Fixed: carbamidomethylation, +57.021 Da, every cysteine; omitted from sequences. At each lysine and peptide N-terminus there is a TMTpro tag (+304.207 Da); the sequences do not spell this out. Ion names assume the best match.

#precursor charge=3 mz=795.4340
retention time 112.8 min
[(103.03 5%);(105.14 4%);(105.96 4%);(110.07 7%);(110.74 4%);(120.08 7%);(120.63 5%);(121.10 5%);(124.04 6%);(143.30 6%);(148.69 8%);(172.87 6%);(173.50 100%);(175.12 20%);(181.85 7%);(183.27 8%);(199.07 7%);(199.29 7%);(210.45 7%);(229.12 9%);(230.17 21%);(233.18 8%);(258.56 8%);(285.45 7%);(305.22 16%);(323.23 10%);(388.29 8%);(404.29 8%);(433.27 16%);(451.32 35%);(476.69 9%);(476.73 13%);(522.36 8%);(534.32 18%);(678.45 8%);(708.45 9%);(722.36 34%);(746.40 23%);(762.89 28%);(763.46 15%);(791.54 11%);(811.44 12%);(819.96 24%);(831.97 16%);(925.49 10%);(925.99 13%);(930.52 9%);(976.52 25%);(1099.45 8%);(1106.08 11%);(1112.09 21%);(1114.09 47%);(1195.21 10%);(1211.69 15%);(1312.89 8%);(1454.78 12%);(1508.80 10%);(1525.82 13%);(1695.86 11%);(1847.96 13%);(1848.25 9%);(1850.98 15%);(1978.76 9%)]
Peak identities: y5 722.36 | y14²⁺ 976.52 | y11²⁺ 819.96 | b4 746.40 | y1 175.12 | b2 534.32 | b10²⁺ 831.97 | b1 433.27 | tag ion 305.22 | y13 1850.98 | y7 1211.69 | y10 1525.82 | y13²⁺ 925.99 | y11-NH3²⁺ 811.44 | y9 1454.78 | y10-NH3 1508.80 | b6 930.52
Ranking:
* QTPDLAENGKPWTYR (firm)
Matched intensity: 34%
Backbone bonds with an ion: 8 of 14
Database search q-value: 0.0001
Source protein: Myb-binding protein 1A (Mybbp1a, Q7TPV4)
Protein positions: 528-542
Order not shown by the fragments: P3-D4, E7-N8, G9-K10, P11-Y14

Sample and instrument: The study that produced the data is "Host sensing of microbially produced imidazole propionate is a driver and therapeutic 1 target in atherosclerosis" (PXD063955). The sample under study is from Mus musculus. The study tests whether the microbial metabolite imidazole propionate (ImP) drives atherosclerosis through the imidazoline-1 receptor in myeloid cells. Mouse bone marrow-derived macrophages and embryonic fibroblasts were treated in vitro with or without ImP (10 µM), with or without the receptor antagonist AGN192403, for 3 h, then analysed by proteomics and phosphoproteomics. Protease: trypsin. The spectra come from Orbitrap Fusion, and fragmentation was by HCD.